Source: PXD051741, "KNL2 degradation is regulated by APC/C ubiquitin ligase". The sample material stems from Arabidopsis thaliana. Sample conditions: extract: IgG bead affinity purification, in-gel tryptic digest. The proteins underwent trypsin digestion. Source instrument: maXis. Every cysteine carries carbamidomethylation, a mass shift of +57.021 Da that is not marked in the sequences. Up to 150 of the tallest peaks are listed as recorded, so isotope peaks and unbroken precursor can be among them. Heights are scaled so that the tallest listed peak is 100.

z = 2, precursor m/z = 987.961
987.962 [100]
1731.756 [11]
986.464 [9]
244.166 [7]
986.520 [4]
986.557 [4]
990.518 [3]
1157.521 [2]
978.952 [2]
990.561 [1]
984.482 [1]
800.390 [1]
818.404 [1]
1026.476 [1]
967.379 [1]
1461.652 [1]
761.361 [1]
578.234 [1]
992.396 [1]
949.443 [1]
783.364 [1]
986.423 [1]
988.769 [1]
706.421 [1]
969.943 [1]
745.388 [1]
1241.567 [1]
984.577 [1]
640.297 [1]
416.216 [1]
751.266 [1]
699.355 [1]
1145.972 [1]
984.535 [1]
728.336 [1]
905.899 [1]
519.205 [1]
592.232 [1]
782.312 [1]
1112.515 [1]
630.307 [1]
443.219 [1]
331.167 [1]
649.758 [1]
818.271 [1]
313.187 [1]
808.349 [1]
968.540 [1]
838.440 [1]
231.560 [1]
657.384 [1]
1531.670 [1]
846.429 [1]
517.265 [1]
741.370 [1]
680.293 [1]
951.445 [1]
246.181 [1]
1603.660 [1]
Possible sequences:
1. KSDICTIMYTSGTTGDPK (prob. 0.90)
Mods: only the fixed ones
Formula: C82H135N21O31S2
Backbone bonds with an ion: 8 of 17
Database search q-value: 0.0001
Neutral mass: 1973.907 Da
Fragment annotation: 987.962 precursor++, 1731.756 b16, 244.166 y2, 1157.521 y11, 978.952 precursor-H2O++, 800.390 b7-H2O, 818.404 b7, 1026.476 y10, 949.443 b8, 416.216 y4, 905.899 b17-H2O++, 1112.515 b9, 331.167 b3, 1531.670 y14, 517.265 y5